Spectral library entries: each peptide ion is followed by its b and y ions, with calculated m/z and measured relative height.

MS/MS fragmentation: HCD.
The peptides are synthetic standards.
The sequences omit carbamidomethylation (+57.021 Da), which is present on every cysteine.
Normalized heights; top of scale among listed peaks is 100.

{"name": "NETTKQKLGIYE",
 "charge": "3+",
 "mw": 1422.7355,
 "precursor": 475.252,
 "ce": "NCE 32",
 "mass_to_charge": [148.060, 244.093, 311.124, 345.140, 489.785, 500.775, 557.317, 590.832, 594.313, 638.848, 655.354, 702.342, 722.408, 850.467, 978.562, 1000.542],
 "ab": [100, 25, 42, 4, 6, 4, 2, 12, 1, 1, 3, 2, 5, 4, 3, 2],
 "assignment": ["y1", "b2", "y2", "b3", "y8^2", "b9^2", "b10^2", "y10^2", "y5", "b11^2", "y11^2", "b6", "y6", "y7", "y8", "b9"]}

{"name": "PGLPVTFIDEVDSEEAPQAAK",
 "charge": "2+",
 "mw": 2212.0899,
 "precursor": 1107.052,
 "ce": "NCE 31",
 "mass_to_charge": [147.113, 155.081, 218.150, 268.166, 289.187, 365.218, 417.246, 464.287, 514.298, 565.334, 585.336, 712.403, 714.378, 825.487, 843.421, 930.453, 940.514, 973.473, 1045.480, 1069.556, 1144.548, 1168.625, 1273.591, 1283.652, 1388.618, 1501.702, 1628.769, 1648.770, 1749.818, 1945.939],
 "ab": [12, 38, 11, 42, 19, 21, 11, 22, 100, 8, 33, 9, 12, 10, 6, 17, 8, 8, 24, 5, 18, 5, 14, 5, 34, 18, 4, 12, 10, 5],
 "assignment": ["y1", "b2", "y2", "b3", "y3", "b4", "y4", "b5", "y5", "b6", "y6", "b7", "y7", "b8", "y8", "y9", "b9", "y18^2", "y10", "b10", "y11", "b11", "y12", "b12", "y13", "y14", "b15", "y15", "y16", "y18"]}

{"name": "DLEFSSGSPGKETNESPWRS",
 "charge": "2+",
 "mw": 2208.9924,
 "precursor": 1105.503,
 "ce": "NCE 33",
 "mass_to_charge": [229.118, 262.151, 358.161, 505.229, 545.283, 592.261, 617.297, 632.315, 645.807, 679.293, 694.334, 736.315, 737.850, 761.358, 766.360, 809.876, 823.347, 853.392, 875.401, 926.927, 976.448, 991.448, 1047.990, 1052.982, 1105.516, 1233.586, 1234.559, 1290.607, 1387.660, 1474.692, 1531.714],
 "ab": [80, 8, 99, 18, 44, 10, 5, 44, 3, 2, 49, 4, 11, 9, 7, 18, 5, 19, 13, 22, 31, 12, 6, 4, 100, 6, 5, 8, 40, 2, 2],
 "assignment": ["b2", "y2", "b3", "b4", "y4", "b5", "y10^2", "y5", "y11^2", "b6", "y12^2", "b7", "y13^2", "y6", "y14^2", "y15^2", "b8", "y16^2", "y7", "y17^2", "y8", "y18^2", "y19^2", "b19^2", "b11", "y10", "b12", "y11", "y12", "y13", "y14"]}

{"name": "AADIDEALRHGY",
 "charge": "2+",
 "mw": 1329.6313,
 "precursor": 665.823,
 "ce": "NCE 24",
 "mass_to_charge": [143.081, 182.081, 239.103, 258.108, 371.193, 376.162, 423.217, 478.246, 480.730, 486.219, 532.263, 537.272, 546.775, 575.286, 594.786, 615.262, 630.304, 645.347, 686.299, 716.384, 799.383, 845.426, 955.484, 960.453, 1073.537, 1092.543, 1188.564],
 "ab": [17, 3, 12, 91, 20, 47, 6, 3, 12, 25, 42, 64, 43, 65, 92, 11, 33, 39, 13, 42, 5, 48, 44, 100, 17, 8, 17],
 "assignment": ["b2", "y1", "y2", "b3", "b4", "y3", "y7^2", "b9^2", "y8^2", "b5", "y4", "y9^2", "b10^2", "b11^2", "y10^2", "b6", "y11^2", "y5", "b7", "y6", "b8", "y7", "b9", "y8", "y9", "b10", "y10"]}

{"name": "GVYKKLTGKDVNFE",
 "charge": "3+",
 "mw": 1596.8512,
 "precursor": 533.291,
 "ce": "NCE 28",
 "mass_to_charge": [148.060, 157.097, 295.129, 320.160, 345.221, 395.745, 409.172, 455.219, 488.303, 545.816, 575.809, 576.350, 595.351, 639.856, 652.372, 689.434, 721.388, 725.906, 790.482, 808.384, 909.431, 1022.515, 1150.610],
 "ab": [97, 17, 67, 4, 3, 2, 2, 1, 5, 12, 3, 5, 30, 10, 100, 5, 39, 67, 3, 5, 4, 1, 1],
 "assignment": ["y1", "b2", "y2", "b3", "b6^2", "b7^2", "y3", "y8^2", "b9^2", "b10^2", "y10^2", "b5", "b11^2", "y11^2", "b12^2", "b6", "y12^2", "b13^2", "b7", "y7", "y8", "y9", "y10"]}

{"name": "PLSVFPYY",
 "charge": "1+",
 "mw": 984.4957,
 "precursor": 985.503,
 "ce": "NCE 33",
 "mass_to_charge": [211.144, 298.176, 345.145, 397.245, 442.197, 544.313, 589.266],
 "ab": [47, 83, 29, 58, 100, 28, 51],
 "assignment": ["b2", "b3", "y2", "b4", "y3", "b5", "y4"]}

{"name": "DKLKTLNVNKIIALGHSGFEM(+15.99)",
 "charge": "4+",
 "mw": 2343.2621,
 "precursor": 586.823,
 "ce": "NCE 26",
 "mass_to_charge": [166.053, 244.129, 295.096, 357.213, 423.263, 460.957, 484.636, 485.308, 513.801, 522.331, 577.848, 586.978, 616.035, 634.390, 635.042, 684.065, 690.932, 701.054, 726.451, 727.079, 780.298, 782.993, 811.504, 893.382, 964.419, 1026.594, 1077.503],
 "ab": [46, 2, 5, 2, 2, 7, 5, 2, 1, 2, 11, 20, 3, 11, 7, 24, 5, 3, 6, 100, 3, 2, 2, 2, 3, 2, 1],
 "assignment": ["y1", "b2", "y2", "b3", "b11^3", "b12^3", "b13^3", "b4", "b9^2", "b14^3", "b10^2", "y16^3", "b17^3", "b11^2", "b18^3", "b19^3", "b12^2", "y19^3", "b13^2", "b20^3", "y7", "b14^2", "b15^2", "y8", "y9", "b9", "y10"]}

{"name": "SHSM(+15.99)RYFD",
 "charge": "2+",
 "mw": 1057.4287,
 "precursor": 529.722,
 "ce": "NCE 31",
 "mass_to_charge": [134.045, 225.098, 281.113, 308.137, 312.130, 389.669, 444.177, 463.203, 486.206, 600.278, 747.313, 834.345],
 "ab": [2, 100, 5, 3, 8, 8, 2, 12, 25, 2, 10, 51],
 "assignment": ["y1", "b2", "y2", "b5^2", "b3", "b6^2", "y3", "b7^2", "y7^2", "y4", "y5", "y6"]}

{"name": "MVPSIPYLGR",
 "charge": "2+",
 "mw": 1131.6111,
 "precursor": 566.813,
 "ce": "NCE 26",
 "mass_to_charge": [231.116, 303.174, 359.716, 451.758, 605.341, 718.425, 805.457, 902.509],
 "ab": [11, 1, 2, 100, 50, 5, 7, 41],
 "assignment": ["b2", "y5^2", "y6^2", "y8^2", "y5", "y6", "y7", "y8"]}